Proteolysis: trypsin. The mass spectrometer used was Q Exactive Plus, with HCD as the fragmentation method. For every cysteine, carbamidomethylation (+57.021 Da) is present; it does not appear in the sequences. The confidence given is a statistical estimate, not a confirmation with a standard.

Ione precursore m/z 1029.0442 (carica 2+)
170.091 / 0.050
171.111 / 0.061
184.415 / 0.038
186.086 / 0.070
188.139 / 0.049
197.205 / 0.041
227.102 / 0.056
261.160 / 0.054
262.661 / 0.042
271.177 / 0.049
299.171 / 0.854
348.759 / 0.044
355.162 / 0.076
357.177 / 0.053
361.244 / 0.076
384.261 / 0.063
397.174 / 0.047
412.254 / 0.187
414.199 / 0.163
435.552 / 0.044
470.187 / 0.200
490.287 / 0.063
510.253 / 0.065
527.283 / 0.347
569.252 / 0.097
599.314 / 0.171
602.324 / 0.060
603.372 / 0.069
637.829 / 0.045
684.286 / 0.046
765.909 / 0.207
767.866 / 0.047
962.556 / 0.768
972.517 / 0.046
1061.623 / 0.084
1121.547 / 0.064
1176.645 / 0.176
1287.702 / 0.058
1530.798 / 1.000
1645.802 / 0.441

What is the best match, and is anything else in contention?
LGQIDPEQDVPYVLETIK [0.99]

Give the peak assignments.
171.111 b2, 186.086 GQ internal, 227.102 PE internal, 271.177 a3, 299.171 b3, 355.162 PEQ internal, 357.177 QID internal, 361.244 y3, 384.261 a4, 412.254 b4, 414.199 GQID internal, 470.187 DPEQ internal, 490.287 y4, 510.253 b5-NH3, 527.283 b5, 569.252 PEQDV internal, 603.372 y5, 765.909 y13++, 962.556 y8, 972.517 y17++, 1061.623 y9, 1176.645 y10, 1287.702 y11-NH3, 1530.798 y13

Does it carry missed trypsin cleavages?
None.

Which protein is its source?
Uroporphyrinogen decarboxylase (hemE, P32395, Bacillus subtilis), residues 113 to 130.